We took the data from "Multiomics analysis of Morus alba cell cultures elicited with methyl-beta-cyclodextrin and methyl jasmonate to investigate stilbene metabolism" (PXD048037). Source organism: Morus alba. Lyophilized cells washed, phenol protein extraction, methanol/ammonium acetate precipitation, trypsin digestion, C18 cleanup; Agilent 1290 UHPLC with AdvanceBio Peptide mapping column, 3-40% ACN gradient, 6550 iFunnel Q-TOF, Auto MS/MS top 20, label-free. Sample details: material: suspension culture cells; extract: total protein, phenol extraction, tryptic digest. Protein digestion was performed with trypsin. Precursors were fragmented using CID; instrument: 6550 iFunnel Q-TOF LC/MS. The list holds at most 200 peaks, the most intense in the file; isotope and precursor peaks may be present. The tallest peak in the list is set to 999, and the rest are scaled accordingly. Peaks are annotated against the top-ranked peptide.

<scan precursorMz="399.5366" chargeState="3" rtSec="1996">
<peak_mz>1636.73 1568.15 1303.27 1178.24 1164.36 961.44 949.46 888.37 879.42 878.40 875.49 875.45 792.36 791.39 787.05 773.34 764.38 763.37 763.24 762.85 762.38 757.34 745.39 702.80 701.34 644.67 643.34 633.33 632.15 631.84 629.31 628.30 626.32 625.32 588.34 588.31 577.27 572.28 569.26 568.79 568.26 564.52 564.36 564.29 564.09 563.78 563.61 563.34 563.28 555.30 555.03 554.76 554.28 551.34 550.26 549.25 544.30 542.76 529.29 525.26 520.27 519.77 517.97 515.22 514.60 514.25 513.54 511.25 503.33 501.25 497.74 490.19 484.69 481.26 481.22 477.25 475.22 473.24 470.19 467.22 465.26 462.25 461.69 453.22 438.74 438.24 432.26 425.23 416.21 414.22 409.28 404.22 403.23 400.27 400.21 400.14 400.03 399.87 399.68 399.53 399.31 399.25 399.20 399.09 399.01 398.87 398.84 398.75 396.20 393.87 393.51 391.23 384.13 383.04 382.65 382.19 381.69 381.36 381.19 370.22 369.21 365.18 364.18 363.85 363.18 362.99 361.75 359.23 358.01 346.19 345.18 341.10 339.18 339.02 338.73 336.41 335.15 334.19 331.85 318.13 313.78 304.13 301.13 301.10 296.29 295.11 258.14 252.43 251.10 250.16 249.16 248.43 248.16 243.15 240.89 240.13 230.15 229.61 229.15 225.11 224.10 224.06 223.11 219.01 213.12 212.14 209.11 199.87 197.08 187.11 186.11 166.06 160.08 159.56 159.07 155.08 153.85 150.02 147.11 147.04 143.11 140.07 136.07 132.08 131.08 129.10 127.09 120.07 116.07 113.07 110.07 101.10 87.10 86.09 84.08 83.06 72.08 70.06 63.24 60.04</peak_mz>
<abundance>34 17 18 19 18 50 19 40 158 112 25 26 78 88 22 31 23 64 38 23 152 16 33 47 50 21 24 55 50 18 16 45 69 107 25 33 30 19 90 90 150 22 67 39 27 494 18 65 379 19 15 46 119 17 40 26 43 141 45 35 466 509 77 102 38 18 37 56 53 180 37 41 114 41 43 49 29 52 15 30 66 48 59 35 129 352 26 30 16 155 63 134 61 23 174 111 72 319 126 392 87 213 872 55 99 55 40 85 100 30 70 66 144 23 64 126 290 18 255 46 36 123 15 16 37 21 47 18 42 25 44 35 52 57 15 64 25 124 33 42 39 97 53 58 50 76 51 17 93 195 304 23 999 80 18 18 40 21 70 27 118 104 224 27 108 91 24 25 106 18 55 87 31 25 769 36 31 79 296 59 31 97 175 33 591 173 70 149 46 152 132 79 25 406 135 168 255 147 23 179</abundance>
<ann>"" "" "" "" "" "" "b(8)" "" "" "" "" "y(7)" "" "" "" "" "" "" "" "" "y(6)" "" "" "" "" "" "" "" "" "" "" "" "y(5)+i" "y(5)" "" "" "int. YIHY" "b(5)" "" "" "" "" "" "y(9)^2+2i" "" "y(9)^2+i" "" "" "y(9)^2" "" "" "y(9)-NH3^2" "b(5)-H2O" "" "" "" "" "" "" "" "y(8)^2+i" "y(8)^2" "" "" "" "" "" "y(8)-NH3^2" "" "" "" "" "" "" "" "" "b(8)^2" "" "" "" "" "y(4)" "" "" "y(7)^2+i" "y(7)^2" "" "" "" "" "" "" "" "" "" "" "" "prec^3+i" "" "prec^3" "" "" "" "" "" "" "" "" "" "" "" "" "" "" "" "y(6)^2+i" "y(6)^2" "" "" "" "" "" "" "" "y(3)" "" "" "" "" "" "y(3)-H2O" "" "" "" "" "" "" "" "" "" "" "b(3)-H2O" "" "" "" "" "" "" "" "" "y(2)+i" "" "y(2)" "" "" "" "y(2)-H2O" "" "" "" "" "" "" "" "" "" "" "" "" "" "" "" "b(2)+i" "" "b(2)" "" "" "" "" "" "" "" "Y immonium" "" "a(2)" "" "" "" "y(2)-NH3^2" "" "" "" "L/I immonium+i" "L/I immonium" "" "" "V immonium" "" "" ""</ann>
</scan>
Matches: {"ASYIHYVDTK": "99%"}
Calculated monoisotopic mass: 1195.5873 Da
Cleavages seen: 8 of 9
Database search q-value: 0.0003